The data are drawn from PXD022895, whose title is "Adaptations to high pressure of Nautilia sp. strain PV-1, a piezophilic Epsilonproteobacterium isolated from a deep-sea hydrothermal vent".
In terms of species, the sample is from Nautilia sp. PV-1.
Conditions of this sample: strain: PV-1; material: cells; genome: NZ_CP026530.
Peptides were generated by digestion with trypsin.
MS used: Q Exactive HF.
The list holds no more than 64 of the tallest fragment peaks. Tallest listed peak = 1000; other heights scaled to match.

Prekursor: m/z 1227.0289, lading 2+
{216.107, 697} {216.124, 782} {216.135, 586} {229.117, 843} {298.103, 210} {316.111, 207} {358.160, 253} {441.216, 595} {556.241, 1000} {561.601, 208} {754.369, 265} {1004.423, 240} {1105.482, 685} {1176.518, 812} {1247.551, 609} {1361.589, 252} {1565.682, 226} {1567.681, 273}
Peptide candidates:
- VEEADENTGFNAATGEYVDM[Oxidation]FK (confidence 0.90)
Elemental formula: C105H153N25O41S
Mass error: +2.3 ppm
Bonds covered: 10 of 21
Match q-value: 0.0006
From protein: Chaperonin GroEL (groEL, B9L698)
Position in protein: 469-490
Precursor neutral mass: 2452.043 Da
Identified fragments:
{216.107, 697}(none) {216.124, 782}(none) {216.135, 586}(none) {229.117, 843}(b2) {298.103, 210}(internal EAD-H2O) {316.111, 207}(internal EAD) {358.160, 253}(b3) {441.216, 595}(y3) {556.241, 1000}(y4) {561.601, 208}(none) {754.369, 265}(y6-CH4SO) {1004.423, 240}(y8) {1105.482, 685}(y9) {1176.518, 812}(y10) {1247.551, 609}(y11) {1361.589, 252}(y12) {1565.682, 226}(y14) {1567.681, 273}(none)